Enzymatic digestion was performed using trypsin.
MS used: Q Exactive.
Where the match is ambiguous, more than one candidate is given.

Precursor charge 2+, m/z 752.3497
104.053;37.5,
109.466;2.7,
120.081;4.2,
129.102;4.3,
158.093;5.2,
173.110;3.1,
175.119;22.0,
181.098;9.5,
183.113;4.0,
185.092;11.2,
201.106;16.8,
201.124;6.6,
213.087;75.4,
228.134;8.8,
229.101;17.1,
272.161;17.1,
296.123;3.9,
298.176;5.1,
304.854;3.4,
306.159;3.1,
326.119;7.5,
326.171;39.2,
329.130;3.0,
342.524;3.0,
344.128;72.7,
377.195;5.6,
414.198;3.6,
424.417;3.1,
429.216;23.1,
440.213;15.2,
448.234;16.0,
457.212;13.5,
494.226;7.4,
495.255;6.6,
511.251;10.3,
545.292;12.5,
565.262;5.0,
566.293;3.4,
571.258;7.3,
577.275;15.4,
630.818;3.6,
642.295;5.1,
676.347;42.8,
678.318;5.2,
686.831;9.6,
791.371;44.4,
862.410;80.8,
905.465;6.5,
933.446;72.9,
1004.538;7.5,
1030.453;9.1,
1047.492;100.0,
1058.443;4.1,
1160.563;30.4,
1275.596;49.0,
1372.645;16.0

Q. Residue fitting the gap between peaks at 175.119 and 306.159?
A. The spacing of 131.040 matches methionine (M), whose residue mass is 131.040.

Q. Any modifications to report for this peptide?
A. The answer is no.

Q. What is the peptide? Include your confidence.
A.
1. MPDLNAADVEAAMR	99%

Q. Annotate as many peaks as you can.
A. 104.053 immonium M, 158.093 y1-NH3+, 175.119 y1+, 185.092 int PD-CO, 201.106 a2+, 213.087 int PD, 228.134 int LN, 229.101 b2+, 306.159 y2+, 326.119 b3-H2O+, 326.171 int PDL, 344.128 b3+, 377.195 y3+, 414.198 int DLNA, 429.216 a4+, 440.213 int PDLN, 448.234 y4+, 457.212 b4+, 511.251 int PDLNA, 571.258 b5+, 577.275 y5+, 642.295 b6+, 676.347 y6+, 678.318 y13-NH3++, 686.831 y13++, 791.371 y7+, 862.410 y8+, 933.446 y9+, 1030.453 y10-NH3+, 1047.492 y10+, 1160.563 y11+, 1275.596 y12+, 1372.645 y13+

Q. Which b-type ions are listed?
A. b2, b3, b4, b5 and b6.

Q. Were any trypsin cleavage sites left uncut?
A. Count: 0.

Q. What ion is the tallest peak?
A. Ion: y10+. m/z: 1047.492. Corresponds to the last 10 residues (NAADVEAAMR), charge 1+.